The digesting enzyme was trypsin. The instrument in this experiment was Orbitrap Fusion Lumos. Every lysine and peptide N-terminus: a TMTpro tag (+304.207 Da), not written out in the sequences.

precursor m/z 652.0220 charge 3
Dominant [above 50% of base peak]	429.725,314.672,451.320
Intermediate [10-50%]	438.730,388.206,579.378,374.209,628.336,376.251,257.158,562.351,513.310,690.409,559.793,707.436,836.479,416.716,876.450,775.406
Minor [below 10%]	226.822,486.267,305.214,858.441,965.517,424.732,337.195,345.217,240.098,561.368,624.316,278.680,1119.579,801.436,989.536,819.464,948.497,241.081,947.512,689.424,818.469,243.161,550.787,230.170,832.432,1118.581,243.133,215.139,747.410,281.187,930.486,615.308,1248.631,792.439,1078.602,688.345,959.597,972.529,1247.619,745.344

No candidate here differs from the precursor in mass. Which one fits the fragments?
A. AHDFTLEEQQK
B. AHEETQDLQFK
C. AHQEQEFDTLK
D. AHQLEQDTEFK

Option A, AHDFTLEEQQK. In terms of matched b and y ions, the counts are 21 for A, 4 for B, 4 for C and 4 for D.

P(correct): 99%
Marked peaks:
b5-H2O²⁺: 429.725
b3²⁺: 314.672
y1: 451.320
b5²⁺: 438.730
b4²⁺: 388.206
y2: 579.378
b3: 628.336
b1: 376.251
b2²⁺: 257.158
y2-NH3: 562.351
b2: 513.310
y3-NH3: 690.409
b7²⁺: 559.793
y3: 707.436
y4: 836.479
b5: 876.450
b4: 775.406
b6-H2O²⁺: 486.267
intact tag: 305.214
b5-H2O: 858.441
y5: 965.517
y2-H2O: 561.368
b8²⁺: 624.316
b6: 989.536
y5-NH3: 948.497
y5-H2O: 947.512
y3-H2O: 689.424
y4-H2O: 818.469
b7-H2O²⁺: 550.787
b7: 1118.581
int(LE): 243.133
int(TL): 215.139
a4: 747.410
b8-H2O²⁺: 615.308
b8 isotope: 1248.631
y6: 1078.602
b9²⁺: 688.345
b8: 1247.619